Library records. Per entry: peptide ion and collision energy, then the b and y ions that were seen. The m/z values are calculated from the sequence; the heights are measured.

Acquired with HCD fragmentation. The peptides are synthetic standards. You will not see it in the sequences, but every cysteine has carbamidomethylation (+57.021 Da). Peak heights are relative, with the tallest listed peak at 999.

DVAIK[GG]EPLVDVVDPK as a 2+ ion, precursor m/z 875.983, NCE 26
147.113 → 20 "y1", 215.103 → 130 "b2", 244.166 → 679 "y2", 286.140 → 739 "b3", 359.193 → 100 "y3", 399.224 → 250 "b4"
458.261 → 50 "y4", 557.329 → 80 "y5", 641.362 → 200 "b5", 672.356 → 130 "y6", 676.875 → 390 "y11 2+", 733.417 → 549 "y12 2+"
768.935 → 460 "y13 2+", 770.404 → 280 "b6", 771.425 → 100 "y7", 818.469 → 40 "y14 2+", 867.457 → 140 "b7", 884.509 → 30 "y8"
980.541 → 30 "b8", 981.562 → 999 "y9", 1079.609 → 90 "b9", 1110.604 → 699 "y10", 1194.636 → 30 "b10", 1293.705 → 70 "b11"
1352.742 → 460 "y11", 1392.773 → 50 "b12", 1465.826 → 50 "y12", 1507.800 → 190 "b13", 1536.863 → 20 "y13"

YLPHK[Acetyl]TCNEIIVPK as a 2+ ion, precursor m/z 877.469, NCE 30
147.113 → 80 "y1", 244.166 → 999 "y2", 343.234 → 170 "y3", 511.266 → 50 "b4", 593.271 → 250 "b9 2+", 649.814 → 70 "b10 2+"
681.372 → 60 "b5", 690.869 → 40 "y11 2+", 739.395 → 989 "y12 2+", 1073.566 → 70 "y9", 1185.536 → 90 "b9", 1298.620 → 200 "b10"
1411.704 → 170 "b11", 1510.772 → 90 "b12"

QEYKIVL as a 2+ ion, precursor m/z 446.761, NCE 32
132.102 → 999 "y1", 231.170 → 377 "y2", 258.108 → 78 "b2", 275.137 → 33 "b4 2+", 344.254 → 33 "y3", 381.213 → 78 "b6 2+"
421.172 → 89 "b3", 472.349 → 111 "y4", 549.267 → 55 "b4", 635.413 → 111 "y5", 662.351 → 78 "b5", 761.419 → 178 "b6"

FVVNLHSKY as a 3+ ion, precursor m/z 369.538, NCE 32
182.081 → 400 "y1", 247.144 → 200 "b2", 267.637 → 140 "y4 2+", 310.176 → 330 "y2", 324.179 → 110 "y5 2+", 381.201 → 250 "y6 2+"
397.208 → 599 "y3", 430.735 → 220 "y7 2+", 534.267 → 999 "y4", 647.351 → 330 "y5", 761.394 → 789 "y6", 860.462 → 200 "y7"

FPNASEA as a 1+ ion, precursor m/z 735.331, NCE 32
245.128 → 659 "b2", 306.130 → 170 "y3", 359.171 → 929 "b3", 430.208 → 999 "b4", 517.241 → 400 "b5", 588.262 → 989 "y6"
646.283 → 290 "b6"

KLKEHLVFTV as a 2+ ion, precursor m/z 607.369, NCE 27
110.071 → 10 "Imm-H", 118.086 → 40 "y1", 219.134 → 450 "y2", 242.186 → 70 "b2", 366.202 → 270 "y3", 370.281 → 40 "b3"
375.237 → 30 "b6 2+", 424.771 → 270 "b7 2+", 465.271 → 20 "y4", 498.305 → 729 "b8 2+", 548.829 → 999 "b9 2+", 578.355 → 30 "y5"
636.383 → 80 "b5", 715.414 → 60 "y6", 749.467 → 200 "b6", 844.456 → 40 "y7", 848.535 → 739 "b7", 972.551 → 130 "y8"
995.604 → 430 "b8", 1085.635 → 100 "y9", 1096.651 → 30 "b9"

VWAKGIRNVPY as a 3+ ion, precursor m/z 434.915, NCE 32
182.081 → 120 "y1", 279.134 → 999 "y2", 286.155 → 300 "b2", 357.192 → 60 "b3", 406.250 → 60 "b7 2+", 463.272 → 509 "b8 2+"
473.777 → 100 "y8 2+", 509.296 → 100 "y9 2+", 512.806 → 380 "b9 2+", 561.333 → 20 "b10 2+", 602.335 → 100 "y10 2+", 648.346 → 20 "y5"
818.452 → 140 "y7", 925.537 → 100 "b8", 946.547 → 40 "y8", 1017.584 → 30 "y9"

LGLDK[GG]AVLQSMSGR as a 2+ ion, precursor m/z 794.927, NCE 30
171.113 → 70 "b2", 175.119 → 60 "y1", 232.140 → 70 "y2", 284.197 → 40 "b3", 319.172 → 150 "y3", 399.224 → 120 "b4"
450.213 → 110 "y4", 537.245 → 450 "y5", 595.819 → 130 "y10 2+", 641.362 → 270 "b5", 653.333 → 140 "y11 2+", 665.304 → 519 "y6"
709.875 → 90 "y12 2+", 712.399 → 220 "b6", 738.385 → 230 "y13 2+", 778.388 → 999 "y7", 811.467 → 230 "b7", 877.456 → 819 "y8"
924.551 → 110 "b8", 948.493 → 899 "y9", 1052.610 → 80 "b9", 1190.631 → 220 "y10", 1305.658 → 120 "y11"

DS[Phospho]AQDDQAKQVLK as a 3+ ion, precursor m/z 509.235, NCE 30
147.113 → 440 "y1", 244.166 → 40 "y4 2+", 260.197 → 240 "y2", 283.033 → 60 "b2", 308.213 → 30 "y5 2+", 343.732 → 60 "y6 2+"
359.265 → 70 "y3", 407.761 → 130 "y7 2+", 465.274 → 270 "y8 2+", 487.324 → 130 "y4", 522.788 → 959 "y9 2+", 586.817 → 999 "y10 2+"
615.419 → 110 "y5", 622.336 → 240 "y11 2+", 686.456 → 150 "y6", 929.541 → 40 "y8", 1044.568 → 90 "y9"

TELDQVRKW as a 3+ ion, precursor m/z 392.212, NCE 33
205.097 → 130 "y1", 231.098 → 250 "b2", 333.192 → 80 "y2", 358.714 → 230 "y5 2+", 416.227 → 470 "y6 2+", 472.769 → 420 "y7 2+"
489.293 → 300 "y3", 537.291 → 90 "y8 2+", 588.362 → 509 "y4", 716.420 → 559 "y5", 831.447 → 999 "y6", 842.437 → 40 "b7"
944.531 → 40 "y7"

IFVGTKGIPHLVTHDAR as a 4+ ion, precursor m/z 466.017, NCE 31
175.119 → 120 "y1", 181.095 → 20 "y3 2+", 246.156 → 999 "y2", 249.625 → 40 "y4 2+", 261.160 → 430 "b2", 300.148 → 80 "y5 2+"
316.839 → 30 "y8 3+", 349.189 → 200 "y9 3+", 349.683 → 70 "y6 2+", 352.211 → 30 "b7 2+", 361.183 → 140 "y3", 406.225 → 210 "y7 2+"
448.590 → 100 "y12 3+", 455.275 → 70 "b13 3+", 457.279 → 110 "b9 2+", 474.754 → 190 "y8 2+", 482.272 → 60 "y13 3+", 498.242 → 170 "y4"
501.279 → 629 "y14 3+", 523.281 → 589 "y9 2+", 525.808 → 100 "b10 2+", 534.302 → 819 "y15 3+", 583.325 → 709 "y16 3+", 599.290 → 599 "y5"
608.333 → 270 "y11 2+", 672.381 → 180 "y12 2+", 698.358 → 729 "y6", 703.414 → 130 "b7", 722.905 → 50 "y13 2+", 751.415 → 420 "y14 2+"
811.442 → 380 "y7", 948.501 → 30 "y8", 1045.554 → 220 "y9"

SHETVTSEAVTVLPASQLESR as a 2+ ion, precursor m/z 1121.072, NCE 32
175.119 → 60 "y1", 225.098 → 749 "b2", 262.151 → 160 "y2", 354.141 → 549 "b3", 391.194 → 40 "y3", 455.188 → 440 "b4"
504.278 → 50 "y4", 554.257 → 270 "b5", 632.336 → 60 "y5", 655.305 → 190 "b6", 719.368 → 60 "y6", 742.337 → 50 "b7"
790.405 → 40 "y7", 871.379 → 190 "b8", 887.458 → 999 "y8", 942.416 → 350 "b9", 1000.542 → 539 "y9", 1041.485 → 250 "b10"
1099.611 → 240 "y10", 1142.532 → 60 "b11", 1200.658 → 699 "y11", 1241.601 → 70 "b12", 1299.727 → 350 "y12", 1354.685 → 110 "b13"
1370.764 → 360 "y13", 1499.806 → 180 "y14", 1586.838 → 270 "y15", 1687.886 → 440 "y16", 1786.954 → 120 "y17", 1888.002 → 100 "y18"

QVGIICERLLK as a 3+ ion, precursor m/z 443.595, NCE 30
147.113 → 290 "y1", 228.134 → 60 "b2", 260.197 → 70 "y2", 373.281 → 10 "y3", 409.731 → 280 "y6 2+", 466.273 → 999 "y7 2+"
522.815 → 80 "y8 2+", 529.382 → 70 "y4", 551.326 → 729 "y9 2+", 591.837 → 60 "b10 2+", 600.860 → 60 "y10 2+", 658.425 → 170 "y5"
818.455 → 529 "y6", 931.539 → 240 "y7"

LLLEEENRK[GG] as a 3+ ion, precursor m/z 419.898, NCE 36
227.175 → 529 "b2", 261.156 → 110 "y1", 417.257 → 160 "y2", 531.300 → 330 "y3", 660.342 → 440 "y4", 789.385 → 999 "y5"
918.428 → 789 "y6", 1031.512 → 50 "y7"